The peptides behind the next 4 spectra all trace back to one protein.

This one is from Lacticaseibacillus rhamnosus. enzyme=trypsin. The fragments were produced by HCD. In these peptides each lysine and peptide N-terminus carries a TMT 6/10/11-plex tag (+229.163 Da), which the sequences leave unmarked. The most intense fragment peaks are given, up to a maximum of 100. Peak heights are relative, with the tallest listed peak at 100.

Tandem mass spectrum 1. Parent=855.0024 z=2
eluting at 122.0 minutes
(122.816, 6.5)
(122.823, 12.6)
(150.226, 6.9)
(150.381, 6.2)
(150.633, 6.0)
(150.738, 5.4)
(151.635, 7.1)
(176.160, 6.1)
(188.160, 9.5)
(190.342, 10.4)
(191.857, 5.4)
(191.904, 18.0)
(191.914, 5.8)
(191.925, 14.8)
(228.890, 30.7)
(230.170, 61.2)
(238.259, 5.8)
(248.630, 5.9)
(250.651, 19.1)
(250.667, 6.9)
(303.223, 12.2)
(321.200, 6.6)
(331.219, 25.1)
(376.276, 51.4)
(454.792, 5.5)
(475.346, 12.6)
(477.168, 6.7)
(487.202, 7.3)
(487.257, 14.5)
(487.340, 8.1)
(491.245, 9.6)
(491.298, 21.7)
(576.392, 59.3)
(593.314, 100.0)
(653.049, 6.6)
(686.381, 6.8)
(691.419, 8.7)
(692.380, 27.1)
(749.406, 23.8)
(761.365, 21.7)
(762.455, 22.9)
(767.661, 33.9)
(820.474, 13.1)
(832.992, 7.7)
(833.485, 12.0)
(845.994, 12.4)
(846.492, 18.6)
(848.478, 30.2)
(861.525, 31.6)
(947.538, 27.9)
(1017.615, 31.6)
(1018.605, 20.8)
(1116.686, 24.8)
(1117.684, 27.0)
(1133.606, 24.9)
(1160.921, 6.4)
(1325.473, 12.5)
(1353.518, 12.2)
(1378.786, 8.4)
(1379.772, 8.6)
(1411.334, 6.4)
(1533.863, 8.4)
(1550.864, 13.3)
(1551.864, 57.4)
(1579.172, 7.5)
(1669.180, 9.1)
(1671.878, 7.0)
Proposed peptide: TFDVGVVADTVK (almost certain)
Marked peaks: 376.276 y1, 475.346 y2, 576.392 y3, 691.419 y4, 762.455 y5, 861.525 y6, 1017.615 y8, 1116.686 y9, 1378.786 y11, 331.219 b1, 593.314 b3, 692.380 b4, 749.406 b5, 848.478 b6, 947.538 b7, 1133.606 b9, 303.223 a1, 820.474 a6, 845.994 parent-H2O²⁺, 846.492 parent-NH3²⁺, 230.170 whole tag, 1117.684 y9 M+1

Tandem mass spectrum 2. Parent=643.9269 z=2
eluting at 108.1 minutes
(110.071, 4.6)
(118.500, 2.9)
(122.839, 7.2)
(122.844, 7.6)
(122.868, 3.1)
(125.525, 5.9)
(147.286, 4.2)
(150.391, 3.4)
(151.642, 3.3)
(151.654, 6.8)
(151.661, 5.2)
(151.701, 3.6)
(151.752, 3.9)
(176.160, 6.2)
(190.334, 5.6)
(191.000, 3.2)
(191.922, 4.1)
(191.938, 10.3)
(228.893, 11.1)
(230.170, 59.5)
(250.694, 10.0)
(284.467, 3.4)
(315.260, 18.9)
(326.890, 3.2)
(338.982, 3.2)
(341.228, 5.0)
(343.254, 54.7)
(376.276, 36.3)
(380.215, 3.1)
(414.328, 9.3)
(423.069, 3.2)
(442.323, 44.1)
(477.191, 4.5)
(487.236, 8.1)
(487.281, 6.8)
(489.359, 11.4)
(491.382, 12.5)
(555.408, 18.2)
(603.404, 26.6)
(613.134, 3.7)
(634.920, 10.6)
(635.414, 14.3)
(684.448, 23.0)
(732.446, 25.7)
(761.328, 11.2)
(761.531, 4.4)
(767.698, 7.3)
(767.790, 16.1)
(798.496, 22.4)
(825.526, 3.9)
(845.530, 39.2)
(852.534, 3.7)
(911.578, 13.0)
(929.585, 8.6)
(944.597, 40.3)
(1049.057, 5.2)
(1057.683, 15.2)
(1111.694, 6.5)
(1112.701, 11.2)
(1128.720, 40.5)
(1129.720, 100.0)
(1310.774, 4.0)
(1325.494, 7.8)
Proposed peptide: LVIENIK (almost certain)
Marked peaks: 376.276 y1, 489.359 y2, 603.404 y3, 732.446 y4, 845.530 y5, 944.597 y6, 343.254 b1, 442.323 b2, 555.408 b3, 684.448 b4, 798.496 b5, 911.578 b6, 315.260 a1, 414.328 a2, 634.920 parent-H2O²⁺, 635.414 parent-NH3²⁺, 230.170 whole tag

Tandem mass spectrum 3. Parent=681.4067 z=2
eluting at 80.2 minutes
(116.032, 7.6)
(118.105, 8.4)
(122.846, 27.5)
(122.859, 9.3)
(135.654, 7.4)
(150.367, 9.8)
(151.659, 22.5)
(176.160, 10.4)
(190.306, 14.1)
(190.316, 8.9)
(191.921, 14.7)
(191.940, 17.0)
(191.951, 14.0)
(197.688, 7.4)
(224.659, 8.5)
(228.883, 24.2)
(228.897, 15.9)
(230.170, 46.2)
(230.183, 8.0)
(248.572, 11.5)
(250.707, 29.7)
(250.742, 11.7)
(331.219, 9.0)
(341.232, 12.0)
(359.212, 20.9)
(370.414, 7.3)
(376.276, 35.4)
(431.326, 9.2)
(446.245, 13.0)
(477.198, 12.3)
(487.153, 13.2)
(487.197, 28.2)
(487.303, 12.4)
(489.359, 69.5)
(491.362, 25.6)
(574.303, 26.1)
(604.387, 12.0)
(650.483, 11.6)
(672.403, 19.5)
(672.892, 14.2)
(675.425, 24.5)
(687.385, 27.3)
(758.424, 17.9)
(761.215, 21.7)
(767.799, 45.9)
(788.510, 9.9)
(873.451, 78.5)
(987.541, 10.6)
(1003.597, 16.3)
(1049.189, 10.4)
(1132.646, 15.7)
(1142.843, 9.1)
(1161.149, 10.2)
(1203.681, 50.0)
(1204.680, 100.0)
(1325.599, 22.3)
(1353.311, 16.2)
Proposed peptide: ESQLADLK (almost certain)
Marked peaks: 376.276 y1, 489.359 y2, 604.387 y3, 675.425 y4, 788.510 y5, 1003.597 y7, 359.212 b1, 446.245 b2, 574.303 b3, 687.385 b4, 758.424 b5, 873.451 b6, 331.219 a1, 672.403 parent-H2O²⁺, 672.892 parent-NH3²⁺, 230.170 whole tag

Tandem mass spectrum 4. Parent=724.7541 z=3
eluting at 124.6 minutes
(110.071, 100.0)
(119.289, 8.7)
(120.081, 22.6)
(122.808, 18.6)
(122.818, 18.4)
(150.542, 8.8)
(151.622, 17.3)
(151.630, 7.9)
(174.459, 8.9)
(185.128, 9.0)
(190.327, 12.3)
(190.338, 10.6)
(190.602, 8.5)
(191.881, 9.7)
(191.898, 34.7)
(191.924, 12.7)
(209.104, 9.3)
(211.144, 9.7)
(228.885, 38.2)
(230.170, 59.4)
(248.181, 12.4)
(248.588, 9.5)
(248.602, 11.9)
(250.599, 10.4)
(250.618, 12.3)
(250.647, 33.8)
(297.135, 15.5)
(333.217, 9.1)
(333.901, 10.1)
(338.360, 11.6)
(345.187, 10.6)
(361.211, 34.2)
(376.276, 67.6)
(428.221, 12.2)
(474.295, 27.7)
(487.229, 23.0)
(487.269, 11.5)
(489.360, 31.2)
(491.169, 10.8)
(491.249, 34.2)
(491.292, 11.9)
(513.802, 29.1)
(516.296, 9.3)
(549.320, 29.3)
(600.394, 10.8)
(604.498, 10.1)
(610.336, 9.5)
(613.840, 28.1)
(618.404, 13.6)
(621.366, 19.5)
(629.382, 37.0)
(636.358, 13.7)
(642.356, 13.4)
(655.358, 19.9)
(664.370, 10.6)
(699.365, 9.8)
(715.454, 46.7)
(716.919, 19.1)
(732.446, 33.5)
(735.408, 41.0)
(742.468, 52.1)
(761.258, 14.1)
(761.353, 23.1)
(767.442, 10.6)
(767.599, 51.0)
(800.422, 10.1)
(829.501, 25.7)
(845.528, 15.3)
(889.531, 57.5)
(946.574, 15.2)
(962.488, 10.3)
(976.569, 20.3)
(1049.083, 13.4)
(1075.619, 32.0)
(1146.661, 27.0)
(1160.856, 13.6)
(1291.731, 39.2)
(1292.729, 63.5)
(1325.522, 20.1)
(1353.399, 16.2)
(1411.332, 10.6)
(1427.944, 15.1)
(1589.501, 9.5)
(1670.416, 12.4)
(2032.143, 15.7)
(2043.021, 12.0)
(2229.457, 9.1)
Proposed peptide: TNAILFHAETLNELK (almost certain)
Marked peaks: 376.276 y1, 489.360 y2, 618.404 y3, 732.446 y4, 845.528 y5, 946.574 y6, 1075.619 y7, 1146.661 y8, 642.356 y9²⁺, 516.296 b3, 629.382 b4, 742.468 b5, 889.531 b6, 513.802 b7²⁺, 549.320 b8²⁺, 613.840 b9²⁺, 664.370 b10²⁺, 600.394 y3-H2O, 655.358 b10-H2O²⁺, 110.071 imm H, 120.081 imm F, 230.170 whole tag

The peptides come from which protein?
Alpha-glycerophosphate oxidase (glpO, A0A7Y7UJ51).

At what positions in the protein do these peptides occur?
TFDVGVVADTVK (74-85), LVIENIK (176-182), TNAILFHAETLNELK (556-570), ESQLADLK (601-608).

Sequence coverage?
7% (42 of 617 residues).